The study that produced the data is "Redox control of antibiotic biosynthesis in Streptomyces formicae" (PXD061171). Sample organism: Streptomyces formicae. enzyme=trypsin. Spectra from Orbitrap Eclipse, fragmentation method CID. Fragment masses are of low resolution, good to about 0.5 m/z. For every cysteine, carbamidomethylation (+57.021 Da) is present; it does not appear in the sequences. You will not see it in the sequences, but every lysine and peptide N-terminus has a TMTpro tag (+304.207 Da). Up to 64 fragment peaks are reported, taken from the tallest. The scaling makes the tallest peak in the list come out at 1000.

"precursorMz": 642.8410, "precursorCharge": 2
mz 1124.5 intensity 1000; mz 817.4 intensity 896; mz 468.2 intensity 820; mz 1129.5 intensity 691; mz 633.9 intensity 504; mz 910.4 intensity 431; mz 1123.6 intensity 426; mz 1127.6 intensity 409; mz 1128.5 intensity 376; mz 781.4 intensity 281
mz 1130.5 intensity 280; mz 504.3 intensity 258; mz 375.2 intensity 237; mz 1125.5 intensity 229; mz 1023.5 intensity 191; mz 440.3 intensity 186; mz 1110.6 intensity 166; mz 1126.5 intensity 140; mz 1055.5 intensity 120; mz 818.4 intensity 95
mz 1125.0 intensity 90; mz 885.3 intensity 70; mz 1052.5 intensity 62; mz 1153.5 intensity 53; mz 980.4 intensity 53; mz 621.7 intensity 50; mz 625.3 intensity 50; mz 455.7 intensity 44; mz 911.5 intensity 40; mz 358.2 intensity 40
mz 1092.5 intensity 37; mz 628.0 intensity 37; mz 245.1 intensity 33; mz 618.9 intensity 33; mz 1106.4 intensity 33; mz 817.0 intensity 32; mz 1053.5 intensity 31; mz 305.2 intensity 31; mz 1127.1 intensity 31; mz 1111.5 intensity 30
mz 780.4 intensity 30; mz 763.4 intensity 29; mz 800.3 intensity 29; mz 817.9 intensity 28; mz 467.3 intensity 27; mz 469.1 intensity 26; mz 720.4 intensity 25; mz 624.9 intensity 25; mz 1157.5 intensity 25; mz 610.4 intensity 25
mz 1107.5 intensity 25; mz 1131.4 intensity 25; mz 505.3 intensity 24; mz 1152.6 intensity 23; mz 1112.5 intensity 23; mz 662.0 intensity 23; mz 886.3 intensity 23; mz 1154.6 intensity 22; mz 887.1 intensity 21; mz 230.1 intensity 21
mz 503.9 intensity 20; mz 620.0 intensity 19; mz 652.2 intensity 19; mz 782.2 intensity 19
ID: YPSEELSR
Confidence in the match: confident, 99%
Formula: C50[13C]7H90N12[15N]2O19
Monoisotopic mass: 1283.6682 Da
Precursor error: -0.6 ppm
Share of listed intensity explained: 47%
Bond coverage: 6 of 7
Species: Streptomyces formicae
Measured neutral mass: 1283.667 Da
Fragment ions: y2-NH3 at 245.1; y3-NH3 at 358.2; y3 at 375.2; a1 at 440.3; b1 at 468.2; b1 iso1 at 469.1; y4 at 504.3; y4 iso1 at 505.3; parent-H2O^2 at 633.9; y6 at 720.4; b4-H2O at 763.4; b4 at 781.4; b4 iso1 at 782.2; y7-NH3 at 800.3; y7 at 817.4; b5 at 910.4; b5 iso1 at 911.5; b6 at 1023.5; b7-H2O at 1092.5; b7 at 1110.6; b7 iso1 at 1111.5